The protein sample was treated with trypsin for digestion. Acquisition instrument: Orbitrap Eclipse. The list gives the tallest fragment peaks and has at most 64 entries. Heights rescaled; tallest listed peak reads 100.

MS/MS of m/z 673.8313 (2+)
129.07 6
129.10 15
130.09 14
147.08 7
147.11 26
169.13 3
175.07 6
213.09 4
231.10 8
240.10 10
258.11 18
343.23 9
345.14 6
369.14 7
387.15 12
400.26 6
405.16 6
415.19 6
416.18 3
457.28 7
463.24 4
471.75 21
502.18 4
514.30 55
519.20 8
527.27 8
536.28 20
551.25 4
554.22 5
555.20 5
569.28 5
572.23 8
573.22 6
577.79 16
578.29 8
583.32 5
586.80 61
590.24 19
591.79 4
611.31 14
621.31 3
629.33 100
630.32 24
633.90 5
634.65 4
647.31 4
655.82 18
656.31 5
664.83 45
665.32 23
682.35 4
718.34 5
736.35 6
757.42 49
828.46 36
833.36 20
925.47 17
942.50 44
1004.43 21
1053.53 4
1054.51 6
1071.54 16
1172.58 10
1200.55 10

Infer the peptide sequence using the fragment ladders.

The precursor's neutral mass is 1345.648 Da, given m/z 673.8313 and charge 2+.

With water plus a proton (19.018) as the starting point, the y ladder from the C-terminus reads:
y1 147.11: +128.09 = K
y3 343.23: +196.12 = a gap that fits P + V (order open)
y4 400.26: +57.03 = G
y5 457.28: +57.02 = G
y6 514.30: +57.02 = G
y7 629.33: +115.03 = perhaps D
y8 757.42: +128.09 = K
y9 828.46: +71.04 = A
y10 942.50: +114.04 = N
y11 1071.54: +129.04 = E
y12 1172.58: +101.04 = T
Subtract the last y ion from the whole peptide (MH+): 174.08 = perhaps S + S

b-ion series, N-terminus onward, starting at 1.007 (a proton):
b2 175.07: +174.06 = perhaps S + S
b4 405.16: +230.09 = a gap that fits E + T, or M + V (order open)
b5 519.20: +114.04 = N
b6 590.24: +71.04 = A
b7 718.34: +128.10 = K
b8 833.36: +115.02 = perhaps D
b? 1004.43: +171.07 = a gap that fits G + N (order open)
b? 1200.55: +196.12 = a gap that fits P + V (order open)
Final b -> MH+ less water: 128.09 = K

That gives (174.06 Da)TENAK(115.02 Da)GGG(196.12 Da)K; these steps do not settle the rest.

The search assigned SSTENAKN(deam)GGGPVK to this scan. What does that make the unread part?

SS accounts for the 174.06 gap (calc. 174.064).
N(deam) accounts for the 115.02 gap (calc. 115.027).
PV accounts for the 196.12 gap (calc. 196.121).
Calculated mass 1345.647 Da; observed 1345.648 Da.

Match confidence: 99%
Identified fragments: 129.10 y_1-18, 130.09 y_1-17, 147.08 a_2, 147.11 y_1, 175.07 b_2, 213.09 internal-TE-18, 231.10 internal-TE, 258.11 b_3-18, 343.23 y_3, 345.14 internal-TEN, 387.15 b_4-18, 400.26 y_4, 405.16 b_4, 416.18 internal-TENA, 457.28 y_5, 463.24 y_10-17^2+, 471.75 y_10^2+, 502.18 b_5-17, 514.30 y_6, 519.20 b_5, 527.27 y_11-18^2+, 536.28 y_11^2+, 551.25 b_12^2+, 572.23 b_6-18, 573.22 b_6-17, 577.79 y_12-18^2+, 578.29 y_12-17^2+, 586.80 y_12^2+, 590.24 b_6, 621.31 y_13-18^2+, 629.33 y_7, 630.32 y_13^2+, 664.83 precursor-18^2+, 665.32 precursor-17^2+, 718.34 b_7, 757.42 y_8, 828.46 y_9, 833.36 b_8, 925.47 y_10-17, 942.50 y_10, 1004.43 b_11, 1053.53 y_11-18, 1054.51 y_11-17, 1071.54 y_11, 1172.58 y_12, 1200.55 b_13